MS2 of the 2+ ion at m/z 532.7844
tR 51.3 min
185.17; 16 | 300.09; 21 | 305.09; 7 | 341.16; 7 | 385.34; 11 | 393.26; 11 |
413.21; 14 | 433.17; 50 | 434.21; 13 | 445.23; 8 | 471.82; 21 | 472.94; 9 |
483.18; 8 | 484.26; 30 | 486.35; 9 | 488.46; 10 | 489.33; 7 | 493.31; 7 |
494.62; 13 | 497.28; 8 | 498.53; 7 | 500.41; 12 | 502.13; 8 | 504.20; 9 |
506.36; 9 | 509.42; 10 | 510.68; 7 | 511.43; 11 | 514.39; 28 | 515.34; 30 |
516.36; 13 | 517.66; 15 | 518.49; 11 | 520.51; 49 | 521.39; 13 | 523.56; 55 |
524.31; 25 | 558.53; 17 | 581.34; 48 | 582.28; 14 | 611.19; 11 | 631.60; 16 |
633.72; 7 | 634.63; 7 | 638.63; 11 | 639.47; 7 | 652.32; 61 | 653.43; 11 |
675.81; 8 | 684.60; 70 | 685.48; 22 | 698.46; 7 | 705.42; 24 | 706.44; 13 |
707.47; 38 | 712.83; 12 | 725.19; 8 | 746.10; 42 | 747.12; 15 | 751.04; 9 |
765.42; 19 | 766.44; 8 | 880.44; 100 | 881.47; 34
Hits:
1) AIDLAFESAK (confident)
Mass error: -0.7 ppm; Intensity explained: 38%; Bond coverage: 7 of 9; From protein: Class III stress response-related ATPase (clpC, A0AAX3H3H5); Location: 13-22; Taxon: Clostridioides difficile; Measured neutral mass: 1063.554 Da
Matched peaks: y3 305.09, y4 434.21, y5 581.34, y6 652.32, y7 765.42, y8 880.44, y9²⁺ 497.28, b2 185.17, b3 300.09, b4 413.21, b5 484.26, a4 385.34, parent-H2O²⁺ 523.56, y5 13C 582.28, y6 13C 653.43, y7 13C 766.44, y8 13C 881.47

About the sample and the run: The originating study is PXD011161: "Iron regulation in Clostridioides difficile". The sample is from Clostridioides difficile 050-P50-2011. Experimental condition: material: cells (cytoplasmic proteome); genotype: wild type; treatment: low iron; dose: 0.2 µM iron; time: exponential growth phase; medium: Clostridium difficile minimal medium (CDMM). enzyme=trypsin. Instrument: LTQ Orbitrap Elite, CID. Low-resolution MS/MS; allow 0.5 m/z on fragment masses.